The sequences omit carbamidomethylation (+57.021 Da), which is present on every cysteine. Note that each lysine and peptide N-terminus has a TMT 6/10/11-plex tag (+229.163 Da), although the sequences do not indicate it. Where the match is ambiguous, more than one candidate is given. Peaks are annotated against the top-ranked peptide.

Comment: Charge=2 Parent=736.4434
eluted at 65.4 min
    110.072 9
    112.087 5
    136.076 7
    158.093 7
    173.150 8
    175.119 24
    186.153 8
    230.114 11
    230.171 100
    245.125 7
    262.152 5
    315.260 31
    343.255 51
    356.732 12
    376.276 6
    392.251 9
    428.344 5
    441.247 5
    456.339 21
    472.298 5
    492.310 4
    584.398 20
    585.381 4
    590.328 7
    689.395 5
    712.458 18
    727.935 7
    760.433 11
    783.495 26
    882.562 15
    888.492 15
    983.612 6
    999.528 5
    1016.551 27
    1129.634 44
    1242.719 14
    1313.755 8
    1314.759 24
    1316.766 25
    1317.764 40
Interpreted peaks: 175.119 (y1 +R); 262.152 (y2 +S); 590.328 (y5 +TQV); 689.395 (y6 +V); 760.433 (y7 +A); 888.492 (y8 +Q); 1016.551 (y9 +Q); 1129.634 (y10 +I); 343.255 (b1 +I); 456.339 (b2 +I); 584.398 (b3 +Q); 712.458 (b4 +Q); 783.495 (b5 +A); 882.562 (b6 +V); 983.612 (b7 +T); 158.093 (y1-NH3); 245.125 (y2-NH3); 999.528 (y9-NH3); 315.260 (a1); 428.344 (a2); 727.935 (precursor-NH3^2); 230.114 (internal TQ); 441.247 (internal IQQA); 112.087 (Imm-R-NH3); 230.171 (whole tag)
Match: IIQQAVTQVSR
ID confidence: very strong, 99%
Other candidates: none in contention
Elemental formula: C61[13C]4H115N18[15N]O19; Error: +0.1 ppm; Matched intensity: 72%; From protein: Nucleosome-remodeling factor subunit NURF301 (E(bx), Q9W0T1); Protein positions: 1550-1560

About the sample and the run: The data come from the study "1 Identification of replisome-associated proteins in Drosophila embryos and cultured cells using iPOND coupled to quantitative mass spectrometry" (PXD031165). Biological source: Drosophila melanogaster. Conditions of this sample: extract: iPOND streptavidin pull-down of EdU-labelled nascent chromatin; multiplexed conditions: EdU pulse and thymidine chase replicates. Protease used: trypsin. Fragmented by HCD.